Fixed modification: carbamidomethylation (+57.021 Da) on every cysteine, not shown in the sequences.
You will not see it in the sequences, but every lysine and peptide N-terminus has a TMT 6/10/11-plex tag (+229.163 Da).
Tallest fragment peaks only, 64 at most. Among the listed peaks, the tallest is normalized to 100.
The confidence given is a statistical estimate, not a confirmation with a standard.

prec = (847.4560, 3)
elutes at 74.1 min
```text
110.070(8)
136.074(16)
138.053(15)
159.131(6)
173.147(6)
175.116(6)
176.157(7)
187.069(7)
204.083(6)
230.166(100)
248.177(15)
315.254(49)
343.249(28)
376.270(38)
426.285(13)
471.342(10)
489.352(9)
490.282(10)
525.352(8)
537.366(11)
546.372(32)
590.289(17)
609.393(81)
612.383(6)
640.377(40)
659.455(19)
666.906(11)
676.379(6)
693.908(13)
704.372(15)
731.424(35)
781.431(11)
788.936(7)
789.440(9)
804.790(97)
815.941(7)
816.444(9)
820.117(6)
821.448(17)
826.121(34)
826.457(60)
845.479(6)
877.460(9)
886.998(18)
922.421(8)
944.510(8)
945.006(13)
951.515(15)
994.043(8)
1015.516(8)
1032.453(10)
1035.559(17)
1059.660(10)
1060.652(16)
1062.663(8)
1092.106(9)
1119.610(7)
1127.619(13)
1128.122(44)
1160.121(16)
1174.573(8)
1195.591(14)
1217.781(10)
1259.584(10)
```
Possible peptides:
1) IM[+15.9949]VDM[+15.9949]LDEDGSGKLGLK (confidence 99%)
Modifications: oxidation on M2 and oxidation on M5 | Elemental formula: C101[13C]12H193N22[15N]3O35S2 | Calculated mass: 2539.3846 Da | Precursor error: -15.1 ppm | Matched intensity: 56% | Bond coverage: 13 of 16 | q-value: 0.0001 | Species: Mus musculus | Observed mass: 2539.346 Da | Order not shown by the fragments: V3-D4, G10-S11, G12-K13
Peak labels:
```text
110.070(8) "unknown"
136.074(16) "unknown"
138.053(15) "unknown"
159.131(6) "unknown"
173.147(6) "unknown"
175.116(6) "unknown"
176.157(7) "unknown"
187.069(7) "unknown"
204.083(6) "unknown"
230.166(100) "intact tag"
248.177(15) "unknown"
315.254(49) "a1"
343.249(28) "b1"
376.270(38) "y1"
426.285(13) "b2-CH4SO"
471.342(10) "y2-H2O"
489.352(9) "y2"
490.282(10) "b2"
525.352(8) "b3-CH4SO"
537.366(11) "y6++"
546.372(32) "y3"
590.289(17) "unknown"
609.393(81) "y8++"
612.383(6) "unknown"
640.377(40) "b4-CH4SO"
659.455(19) "y4"
666.906(11) "y9++"
676.379(6) "a4"
693.908(13) "unknown"
704.372(15) "b4"
731.424(35) "y10++"
781.431(11) "unknown"
788.936(7) "y11++"
789.440(9) "y11++ M+1"
804.790(97) "unknown"
815.941(7) "unknown"
816.444(9) "unknown"
820.117(6) "unknown"
821.448(17) "unknown"
826.121(34) "parent-CH4SO+++"
826.457(60) "parent-CH4SO+++ M+1"
845.479(6) "y12++"
877.460(9) "unknown"
886.998(18) "unknown"
922.421(8) "unknown"
944.510(8) "unknown"
945.006(13) "unknown"
951.515(15) "unknown"
994.043(8) "unknown"
1015.516(8) "b7-CH4SO"
1032.453(10) "unknown"
1035.559(17) "unknown"
1059.660(10) "unknown"
1060.652(16) "unknown"
1062.663(8) "unknown"
1092.106(9) "unknown"
1119.610(7) "unknown"
1127.619(13) "unknown"
1128.122(44) "unknown"
1160.121(16) "unknown"
1174.573(8) "unknown"
1195.591(14) "unknown"
1217.781(10) "y8"
1259.584(10) "b9-CH4SO"
```

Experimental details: The sample comes from Mus musculus. The peptides result from digestion with trypsin. For these measurements the instrument was Orbitrap Exploris 240 and fragmentation was done by HCD.